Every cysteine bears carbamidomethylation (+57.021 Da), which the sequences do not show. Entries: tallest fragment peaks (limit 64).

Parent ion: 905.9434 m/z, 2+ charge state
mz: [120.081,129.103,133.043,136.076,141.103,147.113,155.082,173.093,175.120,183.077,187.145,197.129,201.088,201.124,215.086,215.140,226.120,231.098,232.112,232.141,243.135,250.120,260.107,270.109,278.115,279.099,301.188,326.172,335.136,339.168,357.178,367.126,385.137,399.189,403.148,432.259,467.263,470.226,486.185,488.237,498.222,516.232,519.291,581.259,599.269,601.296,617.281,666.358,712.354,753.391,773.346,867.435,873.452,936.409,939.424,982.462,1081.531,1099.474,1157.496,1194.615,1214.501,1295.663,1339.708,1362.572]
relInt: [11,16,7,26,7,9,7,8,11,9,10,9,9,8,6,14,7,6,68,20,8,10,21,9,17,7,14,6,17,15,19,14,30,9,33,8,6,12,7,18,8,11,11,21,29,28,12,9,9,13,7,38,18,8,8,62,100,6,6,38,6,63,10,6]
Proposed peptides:
1) EASDITIVDNSFSSIGR | 99%
PTMs: none; Formula: C76H123N21O30; Theoretical neutral mass: 1809.8745 Da; Mass error: -1.2 ppm; Matched intensity: 57%
Marked peaks: imm(F) (120.08); a2 (173.09); y1 (175.12); b2-H2O (183.08); internal-IT-CO (187.15); internal-IT-H2O (197.13); b2 (201.09); internal-SI (201.12); internal-IT (215.14); y2 (232.14); b3-H2O (270.11); b4-H2O (385.14); b4 (403.15); y4 (432.26); a5 (488.24); b5-H2O (498.22); b5 (516.23); y5 (519.29); b6-H2O (599.27); b6 (617.28); y6 (666.36); b7-H2O (712.35); y7 (753.39); y8 (867.44); y9 (982.46); y10 (1081.53); y11 (1194.62); y12 (1295.66)
Apparently also in the isolation window: NYGLFDYYGDPEAER [z=2] - b2 (278.12); b3 (335.14); y5 (601.30); y7 (773.35); y8 (936.41); y9 (1099.47); y10 (1214.50)

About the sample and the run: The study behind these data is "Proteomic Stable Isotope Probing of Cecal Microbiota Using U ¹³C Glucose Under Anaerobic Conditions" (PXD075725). Digestion: trypsin. Instrument: Orbitrap Fusion Lumos; fragmentation: HCD.